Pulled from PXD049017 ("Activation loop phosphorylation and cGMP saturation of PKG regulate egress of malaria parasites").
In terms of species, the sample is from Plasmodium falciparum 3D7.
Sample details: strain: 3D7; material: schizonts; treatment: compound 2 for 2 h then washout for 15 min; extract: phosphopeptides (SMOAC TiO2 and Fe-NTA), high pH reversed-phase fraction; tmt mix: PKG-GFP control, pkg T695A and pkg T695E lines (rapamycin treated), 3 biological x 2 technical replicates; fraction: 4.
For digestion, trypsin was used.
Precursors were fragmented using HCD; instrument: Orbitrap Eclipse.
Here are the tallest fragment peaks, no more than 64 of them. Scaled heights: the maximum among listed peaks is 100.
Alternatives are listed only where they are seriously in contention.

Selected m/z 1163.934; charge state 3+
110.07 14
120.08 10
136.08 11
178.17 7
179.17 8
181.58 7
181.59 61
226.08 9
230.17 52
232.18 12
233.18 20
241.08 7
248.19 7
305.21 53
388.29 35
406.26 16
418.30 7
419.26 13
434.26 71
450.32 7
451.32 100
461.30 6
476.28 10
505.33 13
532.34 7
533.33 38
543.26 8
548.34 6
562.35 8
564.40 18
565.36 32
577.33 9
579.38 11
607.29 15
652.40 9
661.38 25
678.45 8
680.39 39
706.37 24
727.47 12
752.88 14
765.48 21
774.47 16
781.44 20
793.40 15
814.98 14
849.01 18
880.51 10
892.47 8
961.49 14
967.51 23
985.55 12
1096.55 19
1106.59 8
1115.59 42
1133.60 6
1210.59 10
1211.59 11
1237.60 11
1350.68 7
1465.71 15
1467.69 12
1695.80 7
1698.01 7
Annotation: 120.08 -> F immonium, 136.08 -> Y immonium, 305.21 -> tag ion, 406.26 -> a(1), 434.26 -> b(1), 451.32 -> y(1), 505.33 -> a(2), 533.33 -> b(2), 564.40 -> y(2), 652.40 -> a(3), 680.39 -> b(3), 727.47 -> y(3), 781.44 -> b(4), 849.01 -> y(9)-H3PO4 2+, 967.51 -> b(6), 985.55 -> y(5), 1096.55 -> b(7), 1210.59 -> b(8), 1211.59 -> b(8) 13C, 1467.69 -> b(10), 1695.80 -> b(12)
Likeliest peptide: [+304.2071]-EVFTGEENQEVEPS[+79.9663]IK[+304.2071]EEYIK[+304.2071]
ID confidence: 99%
Mods: a TMTpro tag on the N-terminus, phosphorylation on S14, a TMTpro tag on K16 and a TMTpro tag on K21 | Elemental formula: C134[13C]21H245N28[15N]6O53P | Theoretical neutral mass: 3488.7785 Da | Share of listed intensity explained: 45% | Species: Plasmodium falciparum | Neutral mass: 3488.780 Da | Order not fixed by the main ion series: G5-E6, Q9-E10, V11-E12, P13-K16